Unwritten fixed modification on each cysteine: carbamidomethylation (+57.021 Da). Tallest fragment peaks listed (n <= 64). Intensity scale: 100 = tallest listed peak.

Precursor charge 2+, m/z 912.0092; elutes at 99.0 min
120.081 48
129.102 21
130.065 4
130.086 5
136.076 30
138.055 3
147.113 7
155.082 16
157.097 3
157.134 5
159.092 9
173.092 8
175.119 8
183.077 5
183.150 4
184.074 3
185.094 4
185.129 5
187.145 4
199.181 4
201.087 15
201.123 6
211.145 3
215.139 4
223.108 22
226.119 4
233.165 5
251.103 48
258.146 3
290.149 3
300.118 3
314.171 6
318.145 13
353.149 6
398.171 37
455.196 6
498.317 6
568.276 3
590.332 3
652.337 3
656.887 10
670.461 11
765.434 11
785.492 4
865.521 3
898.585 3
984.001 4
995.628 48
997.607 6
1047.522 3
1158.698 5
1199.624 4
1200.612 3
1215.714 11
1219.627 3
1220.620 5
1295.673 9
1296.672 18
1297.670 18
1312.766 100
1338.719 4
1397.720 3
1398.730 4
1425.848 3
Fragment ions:
175.119: y1
670.461: y6
785.492: y7
995.628: y9
498.317: y9++
1158.698: y10
1215.714: y11
1312.766: y12
656.887: y12++
1425.848: y13
251.103: b2
398.171: b3
223.108: a2
155.082: int PG
183.150: int LP-CO
211.145: int LP
314.171: int DVV
318.145: int PGY
120.081: immonium F
136.076: immonium Y
Suggested sequence: SYFLPGYPLDVVVVVR, 99%
Elemental formula: C89H135N19O22
Error: +0.5 ppm
Bond coverage: 9 of 15
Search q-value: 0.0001
Organism: Dicentrarchus labrax
Precursor neutral mass: 1822.004 Da
Residues whose order the peaks leave open: S1-Y2, P8-L9

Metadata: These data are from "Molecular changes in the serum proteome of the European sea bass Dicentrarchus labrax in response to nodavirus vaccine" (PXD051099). The biological source of the sample is Dicentrarchus labrax. Experimental condition: material: blood serum. Peptides were produced with trypsin as the protease. Measured on Orbitrap Exploris 480.